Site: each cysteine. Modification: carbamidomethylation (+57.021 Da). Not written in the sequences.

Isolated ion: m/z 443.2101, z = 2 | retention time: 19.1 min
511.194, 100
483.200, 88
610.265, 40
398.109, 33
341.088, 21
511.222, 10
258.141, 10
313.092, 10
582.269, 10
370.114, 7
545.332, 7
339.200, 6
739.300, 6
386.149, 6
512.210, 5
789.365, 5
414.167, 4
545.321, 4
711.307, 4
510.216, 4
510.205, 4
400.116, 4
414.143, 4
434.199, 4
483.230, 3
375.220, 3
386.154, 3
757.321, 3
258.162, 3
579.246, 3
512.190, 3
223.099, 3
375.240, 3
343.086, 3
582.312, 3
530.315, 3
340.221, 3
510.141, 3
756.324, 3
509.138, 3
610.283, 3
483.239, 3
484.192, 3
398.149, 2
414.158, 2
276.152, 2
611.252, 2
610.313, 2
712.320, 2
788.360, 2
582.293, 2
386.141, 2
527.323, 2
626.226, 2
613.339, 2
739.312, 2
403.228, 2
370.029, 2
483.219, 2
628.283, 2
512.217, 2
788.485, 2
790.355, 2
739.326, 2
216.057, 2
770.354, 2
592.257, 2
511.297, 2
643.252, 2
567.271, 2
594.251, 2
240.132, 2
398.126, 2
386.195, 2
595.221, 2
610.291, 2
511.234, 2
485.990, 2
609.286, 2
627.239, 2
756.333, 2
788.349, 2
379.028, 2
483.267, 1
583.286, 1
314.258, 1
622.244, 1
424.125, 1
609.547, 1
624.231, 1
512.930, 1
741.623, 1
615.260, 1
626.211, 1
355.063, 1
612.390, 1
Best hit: PY(ph)GIVEK
Est. probability: 0.95
Could also be: none
Mods: phosphorylation on Y2
Backbone bonds with an ion: 6 of 6
Species: Homo sapiens
Measured neutral mass: 884.406 Da
Fragment assignments: 258.141 y2-H2O+, 276.152 y2+, 313.092 a2+, 341.088 b2+, 370.114 a3+, 375.220 y3+, 398.109 b3+, 414.143 internal Y(ph)GI, 434.199 parent-H2O++, 483.200 a4+, 511.194 b4+, 527.323 y5-H2O+, 545.332 y5+, 582.269 a5+, 592.257 b5-H2O+, 610.265 b5+, 711.307 a6+, 739.312 b6+, 770.354 y6-H2O+, 788.360 y6+

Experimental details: The sample was obtained from Homo sapiens. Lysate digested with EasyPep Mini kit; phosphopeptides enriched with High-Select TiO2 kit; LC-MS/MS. Recorded for this sample: strain: HEK293T; material: cell lysate; extract: TiO2 phosphopeptide enrichment. Digest: trypsin.